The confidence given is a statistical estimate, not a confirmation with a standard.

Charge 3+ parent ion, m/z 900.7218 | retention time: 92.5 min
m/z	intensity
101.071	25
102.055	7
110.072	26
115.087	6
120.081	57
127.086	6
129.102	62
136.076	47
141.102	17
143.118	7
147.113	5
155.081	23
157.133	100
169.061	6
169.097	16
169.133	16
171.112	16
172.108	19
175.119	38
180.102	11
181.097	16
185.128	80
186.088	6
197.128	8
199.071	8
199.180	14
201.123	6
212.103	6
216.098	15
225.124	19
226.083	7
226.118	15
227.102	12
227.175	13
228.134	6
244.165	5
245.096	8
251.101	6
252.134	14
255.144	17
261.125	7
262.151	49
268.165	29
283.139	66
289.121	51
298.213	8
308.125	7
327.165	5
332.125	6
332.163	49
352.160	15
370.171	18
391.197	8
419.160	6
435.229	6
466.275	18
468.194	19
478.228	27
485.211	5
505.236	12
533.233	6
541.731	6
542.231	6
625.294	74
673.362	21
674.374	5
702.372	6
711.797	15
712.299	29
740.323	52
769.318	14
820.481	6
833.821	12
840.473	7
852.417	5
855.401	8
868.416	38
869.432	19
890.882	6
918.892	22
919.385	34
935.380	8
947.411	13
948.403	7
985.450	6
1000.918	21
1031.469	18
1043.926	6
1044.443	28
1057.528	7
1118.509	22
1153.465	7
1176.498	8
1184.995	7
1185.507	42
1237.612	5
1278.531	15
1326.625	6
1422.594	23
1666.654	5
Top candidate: AIM[Oxidation]PGQSYGLEDGSC[Carbamidomethyl]SYKDFSESR (0.99)
Mods: oxidation on M3 and carbamidomethylation on C15 | Formula: C113H170N30O43S2 | Monoisotopic mass: 2699.1479 Da | Precursor error: -1.6 ppm | Matched intensity: 58% | From protein: Heterogeneous nuclear ribonucleoprotein L (HNRNPL, P14866) | Species: Homo sapiens | Observed mass: 2699.144 Da | Order not fixed by the main ion series: A1-I2, P4-Q6, S7-Y8, G9-L10, G13-S14
Fragment annotation: {"a(2)+": 157.133, "b(2)+": 185.128, "y(5)+": 625.294, "internal-PGQ": 283.139, "imm F": 120.081, "y(6)+": 740.323, "b(3)+": 332.163, "y(2)+": 262.151, "imm Y": 136.076, "y(7)+": 868.416, "y(1)+": 175.119, "y(16)++ isotope": 919.385, "b(3)-CH4SO+": 268.165, "y(4)+": 478.228, "imm Q": 101.071, "internal-PG": 155.081, "b(14)+": 1422.594, "y(16)++": 918.892, "y(9)+": 1118.509, "y(8)+": 1031.469, "internal-PGQS": 370.171, "internal-GL": 171.112, "y(12)++": 711.797, "y(10)+": 1278.531, "internal-QS": 216.098, "y(13)++": 769.318, "y(14)++": 833.821, "y(3)+": 391.197, "internal-M[Oxidation]P": 245.096, "y(21)-NH3++": 1176.498, "internal-SYG": 308.125, "imm E": 102.055, "internal-IM[Oxidation]": 261.125, "internal-GL-CO": 143.118, "y(21)++": 1184.995, "internal-GQ": 186.088, "internal-PG-CO": 127.086, "internal-SY": 251.101, "y(18)++": 1043.926, "internal-PGQSY": 533.233, "y(14)+": 1666.654}

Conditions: In terms of species, the sample is from Homo sapiens. Recorded for this sample: strain: primary human umbilical vein endothelial cells (HUVEC); material: cells; extract: nuclear protein fraction; treatment: untreated control; method: Q Exactive, data-dependent label-free. Method used for fragmentation: HCD.